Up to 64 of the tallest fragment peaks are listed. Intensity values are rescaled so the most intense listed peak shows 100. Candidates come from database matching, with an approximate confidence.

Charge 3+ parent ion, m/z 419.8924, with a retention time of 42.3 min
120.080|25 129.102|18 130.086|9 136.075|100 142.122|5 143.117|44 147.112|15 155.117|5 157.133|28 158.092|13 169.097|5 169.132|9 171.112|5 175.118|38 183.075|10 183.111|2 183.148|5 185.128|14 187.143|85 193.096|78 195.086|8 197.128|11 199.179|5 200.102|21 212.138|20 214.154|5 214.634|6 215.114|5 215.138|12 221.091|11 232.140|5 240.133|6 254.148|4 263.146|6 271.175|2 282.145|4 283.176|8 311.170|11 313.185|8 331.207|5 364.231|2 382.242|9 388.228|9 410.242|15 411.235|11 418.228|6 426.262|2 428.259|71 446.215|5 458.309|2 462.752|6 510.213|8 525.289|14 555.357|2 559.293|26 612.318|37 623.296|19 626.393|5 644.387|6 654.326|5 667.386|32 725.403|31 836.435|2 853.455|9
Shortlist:
1) GYLAQLSHNVR, probability 0.99
PTMs: none
Calculated monoisotopic mass: 1256.6626 Da
Bonds covered: 8 of 10
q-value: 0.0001
Protein: Divergent protein kinase domain 2A (Dipk2a, Q3USZ8)
Observed mass: 1256.655 Da
Annotation: Y immonium = 136.075, y(1)-NH3 = 158.092, y(1) = 175.118, a(2) = 193.096, b(2) = 221.091, y(4)^2+ = 263.146, int. LAQ = 313.185, y(3) = 388.228, y(7)-H2O^2+ = 418.228, y(8)^2+ = 462.752, y(4) = 525.289, y(5) = 612.318, y(6) = 725.403, y(7)-NH3 = 836.435, y(7) = 853.455

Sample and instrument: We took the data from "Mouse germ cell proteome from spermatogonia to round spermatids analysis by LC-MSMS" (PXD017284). Species of origin: Mus musculus. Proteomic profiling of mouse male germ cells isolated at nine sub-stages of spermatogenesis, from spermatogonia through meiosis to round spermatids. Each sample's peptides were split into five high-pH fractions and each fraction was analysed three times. The sample: material: male germ cells; fraction: fraction 5. The protease here was trypsin. Acquisition: HCD on Q Exactive HF.